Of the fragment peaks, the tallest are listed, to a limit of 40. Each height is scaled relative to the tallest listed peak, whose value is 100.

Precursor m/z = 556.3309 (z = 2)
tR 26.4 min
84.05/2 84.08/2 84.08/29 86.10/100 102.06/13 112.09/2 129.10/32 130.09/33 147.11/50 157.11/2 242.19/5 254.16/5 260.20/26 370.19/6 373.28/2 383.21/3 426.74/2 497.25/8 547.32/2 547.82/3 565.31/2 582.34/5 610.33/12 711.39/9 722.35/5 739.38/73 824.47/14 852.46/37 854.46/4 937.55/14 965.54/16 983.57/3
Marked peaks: imm(E-H2O) = 84.05, imm(K-NH3) = 84.08, imm(L/I) = 86.10, imm(E) = 102.06, imm(R-NH3) = 112.09, y1-H2O = 129.10, y1-NH3 = 130.09, y1 = 147.11, y2-H2O = 242.19, b2 = 254.16, y2 = 260.20, b6++ = 370.19, y3 = 373.28, b3 = 383.21, b7++ = 426.74, b4 = 497.25, precursor-H2O++ = 547.32, precursor-NH3++ = 547.82, a5 = 582.34, b5 = 610.33, a6 = 711.39, b6-NH3 = 722.35, b6 = 739.38, a7 = 824.47, b7 = 852.46, y8-H2O = 937.55, b8 = 965.54
Likeliest peptide: RPENLEILK
Confidence: confident, 99%
Precursor error: +6.8 ppm; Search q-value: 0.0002; From protein: PH domain-containing protein DDB_G0275795 (DDB_G0275795, Q1ZXL0); Location: 55-63; Observed mass: 1110.647 Da; Order not fixed by the main ion series: R1-P2

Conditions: In terms of species, the sample is from Dictyostelium discoideum. Enzyme: trypsin. Instrument: Q Exactive; fragmentation: HCD.